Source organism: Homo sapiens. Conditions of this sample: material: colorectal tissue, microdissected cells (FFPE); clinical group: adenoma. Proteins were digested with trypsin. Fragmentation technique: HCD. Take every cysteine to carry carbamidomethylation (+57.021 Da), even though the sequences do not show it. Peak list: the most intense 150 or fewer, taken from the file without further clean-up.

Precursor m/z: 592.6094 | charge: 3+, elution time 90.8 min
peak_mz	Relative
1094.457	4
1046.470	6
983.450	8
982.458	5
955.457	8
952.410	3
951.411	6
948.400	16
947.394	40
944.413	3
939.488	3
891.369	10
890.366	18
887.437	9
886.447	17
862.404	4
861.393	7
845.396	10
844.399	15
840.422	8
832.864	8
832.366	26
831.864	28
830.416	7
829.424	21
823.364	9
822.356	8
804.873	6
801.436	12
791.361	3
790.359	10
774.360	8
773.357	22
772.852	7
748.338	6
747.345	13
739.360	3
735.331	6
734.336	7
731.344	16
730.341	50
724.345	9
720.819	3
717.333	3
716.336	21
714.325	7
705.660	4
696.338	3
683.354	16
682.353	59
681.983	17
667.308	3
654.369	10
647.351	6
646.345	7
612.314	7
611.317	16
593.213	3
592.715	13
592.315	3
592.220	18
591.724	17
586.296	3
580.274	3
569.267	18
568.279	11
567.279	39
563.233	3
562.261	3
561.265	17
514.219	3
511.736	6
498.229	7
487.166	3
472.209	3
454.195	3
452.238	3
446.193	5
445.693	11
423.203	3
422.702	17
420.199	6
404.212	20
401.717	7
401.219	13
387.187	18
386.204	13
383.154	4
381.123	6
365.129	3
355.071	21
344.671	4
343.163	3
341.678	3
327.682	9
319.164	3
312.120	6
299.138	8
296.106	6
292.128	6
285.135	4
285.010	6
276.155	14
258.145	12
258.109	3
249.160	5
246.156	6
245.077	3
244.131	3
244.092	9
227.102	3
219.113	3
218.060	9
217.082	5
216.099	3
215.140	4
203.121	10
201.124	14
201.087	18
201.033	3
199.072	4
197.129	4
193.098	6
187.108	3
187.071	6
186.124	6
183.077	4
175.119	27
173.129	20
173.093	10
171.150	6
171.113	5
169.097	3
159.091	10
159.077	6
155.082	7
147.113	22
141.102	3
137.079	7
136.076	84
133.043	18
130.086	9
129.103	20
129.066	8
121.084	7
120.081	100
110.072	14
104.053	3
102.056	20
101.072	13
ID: IPRDEAFGCYYQEK
How sure: 99%
Elemental formula: C79H114N20O25S
Calculated mass: 1774.7985 Da
Precursor error: +4.4 ppm
Matched intensity: 59%
Backbone bonds with an ion: 10 of 13
Order not fixed by the main ion series: P2-E5
Explained peaks: 147.11 (y1), 276.16 (y2), 404.21 (y3), 567.28 (y4), 730.34 (y5), 890.37 (y6), 445.69 (y6++), 947.39 (y7), 1094.46 (y8), 831.86 (y13++), 611.32 (b5), 682.35 (b6), 341.68 (b6++), 829.42 (b7), 886.45 (b8), 1046.47 (b9), 129.10 (y1-H2O), 130.09 (y1-NH3), 258.15 (y2-H2O), 386.20 (y3-H2O), 387.19 (y3-NH3), 823.36 (y13-NH3++), 175.12 (b3-H2O++), 173.09 (int. EA-CO), 183.08 (int. EA-H2O), 201.09 (int. EA), 217.08 (int. DE-CO), 218.06 (int. GC), 219.11 (int. AF), 245.08 (int. DE), 258.11 (int. QE), 292.13 (int. YQ), 365.13 (int. FGC), 381.12 (int. GCY), 487.17 (int. CYY), 498.23 (int. PRDE), 569.27 (int. PRDEA), 716.34 (int. PRDEAF), 101.07 (imm Q), 102.06 (imm E), 120.08 (imm F), 133.04 (imm C(cam)), 136.08 (imm Y), 121.08 (imm F isotope), 137.08 (imm Y isotope), 446.19 (y6++ isotope), 568.28 (y4 isotope), 683.35 (b6 isotope), 717.33 (int. PRDEAF isotope), 731.34 (y5 isotope), 832.37 (y13++ isotope), 832.86 (y13++ 2nd isotope), 891.37 (y6 isotope), 948.40 (y7 isotope)